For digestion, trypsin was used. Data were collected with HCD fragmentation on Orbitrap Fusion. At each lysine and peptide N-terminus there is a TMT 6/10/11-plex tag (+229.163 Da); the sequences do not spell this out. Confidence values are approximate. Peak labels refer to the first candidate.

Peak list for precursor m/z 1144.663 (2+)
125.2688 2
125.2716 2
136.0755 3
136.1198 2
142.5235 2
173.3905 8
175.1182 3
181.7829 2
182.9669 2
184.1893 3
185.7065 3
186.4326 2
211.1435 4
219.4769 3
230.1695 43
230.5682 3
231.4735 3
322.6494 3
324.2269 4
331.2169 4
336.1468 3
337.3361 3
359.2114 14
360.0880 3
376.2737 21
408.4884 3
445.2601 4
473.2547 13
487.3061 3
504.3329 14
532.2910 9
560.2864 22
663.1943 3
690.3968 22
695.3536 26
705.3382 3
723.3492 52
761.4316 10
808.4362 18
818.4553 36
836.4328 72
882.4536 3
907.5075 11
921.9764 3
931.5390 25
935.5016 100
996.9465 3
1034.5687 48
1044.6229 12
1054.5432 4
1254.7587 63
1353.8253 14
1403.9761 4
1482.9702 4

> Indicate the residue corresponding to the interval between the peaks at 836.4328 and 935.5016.
With a residue mass of 99.0684, valine (V) matches the gap of 99.0688.

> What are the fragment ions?
| m/z | ion |
|---|---|
| 376.2737 | y1 +K |
| 504.3329 | y2 +Q |
| 690.3968 | y4 +GE |
| 761.4316 | y5 +A |
| 818.4553 | y6 +G |
| 931.5390 | y7 +L |
| 1044.6229 | y8 +I |
| 1254.7587 | y10 +PL |
| 1353.8253 | y11 +V |
| 359.2114 | b1 +E |
| 473.2547 | b2 +N |
| 560.2864 | b3 +S |
| 723.3492 | b4 +Y |
| 836.4328 | b5 +L |
| 935.5016 | b6 +V |
| 1034.5687 | b7 +V |
| 487.3061 | y2-NH3 |
| 705.3382 | b4-H2O |
| 331.2169 | a1 |
| 445.2601 | a2 |
| 532.2910 | a3 |
| 695.3536 | a4 |
| 808.4362 | a5 |
| 907.5075 | a6 |
| 211.1435 | internal PL |
| 324.2269 | internal PLI |
| 136.0755 | Y immonium |
| 230.1695 | whole tag |

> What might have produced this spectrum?
ENSYLVVPLILGAGEQK
Probability correct: 0.99
Runners-up: none

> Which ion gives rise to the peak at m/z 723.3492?
Identity of m/z 723.3492: b4 - the first 4 residues (ENSY), charge 1+.

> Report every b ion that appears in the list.
b1, b2, b3, b4, b5, b6 and b7.

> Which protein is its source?
Endoribonuclease Dcr-2 (Dcr-2, A1ZAW0), residues 826 to 842 (not unique: other genes encoding it, 1).